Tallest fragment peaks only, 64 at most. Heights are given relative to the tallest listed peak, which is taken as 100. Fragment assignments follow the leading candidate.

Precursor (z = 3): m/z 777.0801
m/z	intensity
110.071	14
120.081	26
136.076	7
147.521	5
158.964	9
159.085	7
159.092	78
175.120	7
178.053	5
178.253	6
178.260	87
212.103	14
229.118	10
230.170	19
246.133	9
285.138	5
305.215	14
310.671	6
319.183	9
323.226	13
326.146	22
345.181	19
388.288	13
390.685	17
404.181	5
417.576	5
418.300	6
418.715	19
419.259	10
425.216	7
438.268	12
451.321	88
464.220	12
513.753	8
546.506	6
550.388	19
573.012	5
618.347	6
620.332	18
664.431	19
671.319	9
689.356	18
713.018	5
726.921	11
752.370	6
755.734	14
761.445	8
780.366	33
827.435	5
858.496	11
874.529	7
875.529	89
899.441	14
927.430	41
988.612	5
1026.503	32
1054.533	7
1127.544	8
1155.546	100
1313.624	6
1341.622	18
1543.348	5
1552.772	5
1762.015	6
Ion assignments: b7 (1155.546) | y5 (875.529) | y1 (451.321) | imm(W) (159.092) | b5 (927.430) | b4 (780.366) | b6 (1026.503) | imm(F) (120.081) | internal PNN (326.146) | y3 (664.431) | y2 (550.388) | b3 (620.332) | b8 (1341.622) | internal PN (212.103) | a5 (899.441) | intact tag (305.215) | y5^2 (438.268) | y5-NH3 (858.496) | internal VE (229.118) | b1 (419.259) | y4-NH3 (761.445) | a7 (1127.544) | internal PNNV (425.216) | a8 (1313.624) | a4 (752.370) | y6 (988.612)
Best match: [TMTpro]-NSNC[Carbamidomethyl]FVEWIPNNVK[TMTpro], almost certain, 99%
Elemental formula: C92[13C]14H163N23[15N]4O29S
Error: +0.1 ppm
Cleavages seen: 11 of 13
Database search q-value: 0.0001
Protein match: Tubulin beta-1 chain (Tubb1, A2AQ07)
Protein positions: 337-350
Observed mass: 2328.218 Da
Order not shown by the fragments: S2-N3, P10-N11

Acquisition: The sample was obtained from Mus musculus. The digestion used trypsin. Instrument: Orbitrap Fusion Lumos, HCD.